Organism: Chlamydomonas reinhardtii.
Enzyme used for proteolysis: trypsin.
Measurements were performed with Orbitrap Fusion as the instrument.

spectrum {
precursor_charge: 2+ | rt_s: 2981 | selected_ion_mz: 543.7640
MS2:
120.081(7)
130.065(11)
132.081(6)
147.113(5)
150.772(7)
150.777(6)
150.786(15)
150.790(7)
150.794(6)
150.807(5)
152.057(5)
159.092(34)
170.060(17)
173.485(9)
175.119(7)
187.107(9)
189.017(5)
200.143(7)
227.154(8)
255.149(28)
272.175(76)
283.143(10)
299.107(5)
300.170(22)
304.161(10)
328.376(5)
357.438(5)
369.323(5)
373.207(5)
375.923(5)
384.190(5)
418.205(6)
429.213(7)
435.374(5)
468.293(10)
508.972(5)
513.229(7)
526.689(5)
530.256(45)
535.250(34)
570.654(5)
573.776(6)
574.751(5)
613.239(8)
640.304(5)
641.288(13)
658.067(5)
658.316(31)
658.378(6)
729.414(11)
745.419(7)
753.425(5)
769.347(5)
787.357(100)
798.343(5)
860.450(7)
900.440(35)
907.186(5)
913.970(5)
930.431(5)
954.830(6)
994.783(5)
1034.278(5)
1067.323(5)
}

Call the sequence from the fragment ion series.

The precursor's neutral mass is 1085.513 Da, given m/z 543.7640 and charge 2+.

Start at 19.018 (water plus a proton) and follow the y series from the C-terminus:
y1 175.119: +156.101 = R
y2 304.161: +129.042 = E
y4 530.256: +226.095 = possibly E + P (order not shown)
y5 658.316: +128.060 = Q
y6 787.357: +129.041 = E
y7 900.440: +113.083 = L/I
Interval from the last y ion to the full peptide (MH+): 186.08 = W

We read the b series from the N-terminus, starting from a proton (1.007):
b2 300.170: +299.163 = possibly L/I + W (order not shown)
b3 429.213: +129.043 = E

So far the sequence reads WLEQ[226.095 Da]ER, with masses in place of the unread parts. L = Leu or Ile.

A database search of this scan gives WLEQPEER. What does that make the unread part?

Gap 226.095 -> PE (226.095)
Whole peptide: calculated 1085.514 Da, measured 1085.513.

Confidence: very high
Peaks accounted for: 159.09 is W immonium; 175.12 is y1; 272.18 is a2; 300.17 is b2; 304.16 is y2; 429.21 is b3; 513.23 is y4-NH3; 530.26 is y4; 535.25 is precursor-NH3^2; 640.30 is y5-H2O; 641.29 is y5-NH3; 658.32 is y5; 769.35 is y6-H2O; 787.36 is y6; 900.44 is y7